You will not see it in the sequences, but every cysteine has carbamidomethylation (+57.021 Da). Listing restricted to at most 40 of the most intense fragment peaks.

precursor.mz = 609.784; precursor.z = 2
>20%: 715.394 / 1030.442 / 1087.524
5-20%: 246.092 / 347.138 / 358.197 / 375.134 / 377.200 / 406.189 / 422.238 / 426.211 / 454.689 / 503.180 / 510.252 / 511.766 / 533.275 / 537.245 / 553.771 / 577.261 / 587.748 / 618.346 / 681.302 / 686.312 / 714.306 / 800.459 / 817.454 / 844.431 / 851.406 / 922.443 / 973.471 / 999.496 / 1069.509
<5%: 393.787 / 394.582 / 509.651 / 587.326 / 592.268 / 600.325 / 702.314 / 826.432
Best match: MGGEEPLQTEK - secure
Mods: none
Elemental formula: C50H83N13O20S
Theoretical neutral mass: 1217.5598 Da
Cleavages seen: 7 of 10
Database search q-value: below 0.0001
Protein match: Paralemmin 3 (PALM3, A0A3Q1LZW1)
Location: 612-622
Protein's organism: Bos taurus
Measured neutral mass: 1217.553 Da
Order not fixed by the main ion series: T9-K11
Fragment ions:
246.092,b3+
347.138,a4+
358.197,y6++
375.134,b4+
377.200,y3+
600.325,y5-H2O+
618.346,y5+
686.312,a7+
714.306,b7+
715.394,y6+
826.432,y7-H2O+
844.431,y7+
973.471,y8+
1069.509,y10-H2O+
1087.524,y10+

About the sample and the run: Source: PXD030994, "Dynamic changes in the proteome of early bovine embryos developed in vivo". The sample analysed here came from Bos taurus. Digestion of the proteins employed trypsin. Which instrument? timsTOF Pro.